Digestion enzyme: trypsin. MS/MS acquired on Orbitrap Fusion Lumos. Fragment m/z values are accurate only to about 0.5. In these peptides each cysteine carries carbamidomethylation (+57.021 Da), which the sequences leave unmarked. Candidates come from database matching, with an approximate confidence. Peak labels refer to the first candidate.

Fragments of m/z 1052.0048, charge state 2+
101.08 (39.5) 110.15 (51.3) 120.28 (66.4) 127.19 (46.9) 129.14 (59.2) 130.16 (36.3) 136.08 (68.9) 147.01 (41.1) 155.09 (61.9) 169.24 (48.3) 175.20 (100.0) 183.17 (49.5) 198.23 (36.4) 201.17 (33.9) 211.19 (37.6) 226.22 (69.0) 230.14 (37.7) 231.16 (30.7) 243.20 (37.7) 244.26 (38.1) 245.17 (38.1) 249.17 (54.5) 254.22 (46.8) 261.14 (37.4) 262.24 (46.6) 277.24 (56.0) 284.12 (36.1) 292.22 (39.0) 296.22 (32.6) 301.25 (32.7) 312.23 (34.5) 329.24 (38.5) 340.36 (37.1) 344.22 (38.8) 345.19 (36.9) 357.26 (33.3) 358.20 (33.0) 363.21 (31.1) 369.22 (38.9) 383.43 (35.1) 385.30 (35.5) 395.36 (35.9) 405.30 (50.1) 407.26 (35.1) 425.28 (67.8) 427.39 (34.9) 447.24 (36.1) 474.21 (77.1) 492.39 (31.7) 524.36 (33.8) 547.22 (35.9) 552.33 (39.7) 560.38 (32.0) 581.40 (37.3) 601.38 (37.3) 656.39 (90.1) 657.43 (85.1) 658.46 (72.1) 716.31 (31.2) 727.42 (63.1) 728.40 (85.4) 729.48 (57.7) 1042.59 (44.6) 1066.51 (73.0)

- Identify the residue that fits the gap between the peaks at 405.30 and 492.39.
  For a gap of 87.09, the match is serine (S), with residue mass 87.03.

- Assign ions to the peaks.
  136.08: immonium Y; 175.20: y1+; 249.17: a2+; 262.24: y2+; 277.24: b2+; 405.30: b3+; 425.28: y3+; 492.39: b4+; 524.36: y4+; 1066.51: y10+

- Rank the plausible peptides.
  LYQSIWMDGGSPLMVYSR
Probability: 99%
Not ruled out: none in contention